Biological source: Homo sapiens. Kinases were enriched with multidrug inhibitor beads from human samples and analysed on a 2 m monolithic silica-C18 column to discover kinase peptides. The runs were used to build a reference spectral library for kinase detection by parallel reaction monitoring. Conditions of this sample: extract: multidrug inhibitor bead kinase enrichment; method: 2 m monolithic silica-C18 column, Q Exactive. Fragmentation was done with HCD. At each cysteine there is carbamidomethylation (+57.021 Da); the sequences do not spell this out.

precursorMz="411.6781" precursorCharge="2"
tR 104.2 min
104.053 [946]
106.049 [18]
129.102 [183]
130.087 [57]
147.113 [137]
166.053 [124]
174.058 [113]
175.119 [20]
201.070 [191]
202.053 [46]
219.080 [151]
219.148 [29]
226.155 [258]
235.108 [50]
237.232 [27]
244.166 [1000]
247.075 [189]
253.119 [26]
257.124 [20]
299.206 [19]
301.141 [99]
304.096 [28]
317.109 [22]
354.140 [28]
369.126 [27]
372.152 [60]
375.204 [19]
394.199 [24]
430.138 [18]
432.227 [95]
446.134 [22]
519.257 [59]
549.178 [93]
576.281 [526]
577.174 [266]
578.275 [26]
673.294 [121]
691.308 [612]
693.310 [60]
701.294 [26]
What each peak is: y_1 +K 147.11; y_2 +P 244.17; y_3 +M 375.20; y_4 +G 432.23; y_5 +S 519.26; y_6 +G 576.28; y_7 +D 691.31; b_2 +MD 247.08; b_3 +G 304.10; y_1-18 129.10; y_1-17 130.09; y_2-18 226.16; y_7-18 673.29; b_5-18 430.14; a_2 219.08; DGSG internal 317.11; immonium M 104.05
Peptide: MDGSGMPK
Estimated probability: 0.99
PTMs: none | Formula: C32H55N9O12S2 | Calculated mass: 821.3412 Da | Precursor error: +0.6 ppm | Matched intensity: 76% | Bond coverage: 7 of 7 | Protein: Calcium/calmodulin-dependent protein kinase type II subunit delta (CAMK2D, Q13557) | Location: 438-445 | Neutral mass: 821.342 Da | Order not fixed by the main ion series: none